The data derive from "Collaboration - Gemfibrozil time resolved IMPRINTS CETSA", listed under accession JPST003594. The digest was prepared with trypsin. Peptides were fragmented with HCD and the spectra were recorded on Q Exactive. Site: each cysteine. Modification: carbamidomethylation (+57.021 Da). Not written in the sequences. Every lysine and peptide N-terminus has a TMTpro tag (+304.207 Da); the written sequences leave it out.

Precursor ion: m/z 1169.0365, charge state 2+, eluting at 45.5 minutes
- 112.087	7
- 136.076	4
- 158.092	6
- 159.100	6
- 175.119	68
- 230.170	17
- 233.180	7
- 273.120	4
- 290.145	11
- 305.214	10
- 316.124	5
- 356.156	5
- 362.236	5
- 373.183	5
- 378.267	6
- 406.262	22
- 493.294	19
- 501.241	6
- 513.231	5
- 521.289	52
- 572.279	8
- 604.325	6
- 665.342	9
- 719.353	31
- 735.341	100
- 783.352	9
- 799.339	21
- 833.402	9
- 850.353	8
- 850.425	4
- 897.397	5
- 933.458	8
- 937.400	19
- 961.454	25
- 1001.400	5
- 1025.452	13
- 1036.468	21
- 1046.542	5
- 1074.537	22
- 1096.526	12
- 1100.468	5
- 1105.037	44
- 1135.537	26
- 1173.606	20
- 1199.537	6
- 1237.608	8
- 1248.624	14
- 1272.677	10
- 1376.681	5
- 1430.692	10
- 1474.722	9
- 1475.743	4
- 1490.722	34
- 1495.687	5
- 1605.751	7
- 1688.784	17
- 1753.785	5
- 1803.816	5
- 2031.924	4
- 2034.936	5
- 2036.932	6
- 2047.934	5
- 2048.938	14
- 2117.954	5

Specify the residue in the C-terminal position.
Residue: arginine (R).

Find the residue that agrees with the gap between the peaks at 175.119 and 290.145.
A gap of 115.026 fits aspartate (D), residue mass 115.027.

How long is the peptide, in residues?
17 residues.

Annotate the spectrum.
175.119 -> y1 | 290.145 -> y2 | 799.339 -> y6 | 1001.400 -> y8 | 1100.468 -> y9 | 1199.537 -> y10 | 406.262 -> b1 | 521.289 -> b2 | 783.352 -> b4 | 897.397 -> b5 | 1025.452 -> b6 | 1237.608 -> b8 | 2047.934 -> b15 | 158.092 -> y1-NH3 | 273.120 -> y2-NH3 | 373.183 -> y3-CH4SO | 501.241 -> y4-CH4SO | 572.279 -> y5-CH4SO | 735.341 -> y6-CH4SO | 937.400 -> y8-CH4SO | 1036.468 -> y9-CH4SO | 1135.537 -> y10-CH4SO | 1248.624 -> y11-CH4SO | 1376.681 -> y12-CH4SO | 1490.722 -> y13-CH4SO | 1605.751 -> y14-CH4SO | 604.325 -> b3-CH4SO | 719.353 -> b4-CH4SO | 961.454 -> b6-CH4SO | 1074.537 -> b7-CH4SO | 1173.606 -> b8-CH4SO | 1272.677 -> b9-CH4SO | 378.267 -> a1 | 493.294 -> a2 | 112.087 -> imm. R-NH3 | 136.076 -> imm. Y | 305.214 -> tag ion

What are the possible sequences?
TDM[Oxidation]DNQIVVSDYAQM[Oxidation]DR, confident

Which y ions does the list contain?
y1, y2, y6, y8, y9 and y10.

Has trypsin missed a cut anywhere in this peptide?
The peptide contains none.